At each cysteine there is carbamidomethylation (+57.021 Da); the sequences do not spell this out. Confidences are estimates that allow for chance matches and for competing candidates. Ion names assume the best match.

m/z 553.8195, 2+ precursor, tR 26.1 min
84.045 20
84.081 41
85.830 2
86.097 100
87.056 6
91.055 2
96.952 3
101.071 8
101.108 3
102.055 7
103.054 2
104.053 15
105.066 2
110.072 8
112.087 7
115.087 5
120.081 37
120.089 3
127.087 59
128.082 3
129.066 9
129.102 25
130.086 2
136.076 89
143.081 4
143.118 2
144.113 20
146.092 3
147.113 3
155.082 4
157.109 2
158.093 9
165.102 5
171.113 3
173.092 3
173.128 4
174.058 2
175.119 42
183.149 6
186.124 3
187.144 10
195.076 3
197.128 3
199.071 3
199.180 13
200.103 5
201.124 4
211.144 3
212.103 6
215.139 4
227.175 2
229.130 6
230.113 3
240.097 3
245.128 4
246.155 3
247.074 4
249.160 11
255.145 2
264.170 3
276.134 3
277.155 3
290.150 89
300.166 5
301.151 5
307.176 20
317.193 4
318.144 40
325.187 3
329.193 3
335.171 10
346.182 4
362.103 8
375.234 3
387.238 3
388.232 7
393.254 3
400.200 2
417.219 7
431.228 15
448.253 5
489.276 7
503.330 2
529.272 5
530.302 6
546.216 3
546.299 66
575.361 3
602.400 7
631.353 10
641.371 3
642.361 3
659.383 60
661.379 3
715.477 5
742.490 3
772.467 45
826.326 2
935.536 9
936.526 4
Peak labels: y1 +R = 175.119 | y5 = 659.383 | y6 +L = 772.467 | y7 +Y = 935.536 | b2 +K(+43.01)Y = 335.171 | b3 +L = 448.253 | y1-H2O = 157.109 | y1-NH3 = 158.093 | y4-H2O++ = 264.170 | y5-H2O = 641.371 | y5-NH3 = 642.361 | b2-NH3 = 318.144 | b3-NH3 = 431.228 | a1 = 144.113 | a2 = 307.176 | int. YL-CO = 249.160 | int. YL = 277.155 | imm. E-H2O = 84.045 | imm. K-NH3 = 84.081 | imm. L/I = 86.097 | imm. N = 87.056 | imm. K = 101.108 | imm. E = 102.055 | imm. R-NH3 = 112.087 | imm. Y = 136.076
Proposed peptide: K(+43.01)YLNEKLR (prob. 90%)
Modified residues: carbamylation on K1 | Molecular formula: C49H83N15O14 | Monoisotopic mass: 1105.6244 Da | Precursor mass error: +0.0 ppm

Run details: Proteolysis: trypsin. Fragmentation mode: HCD.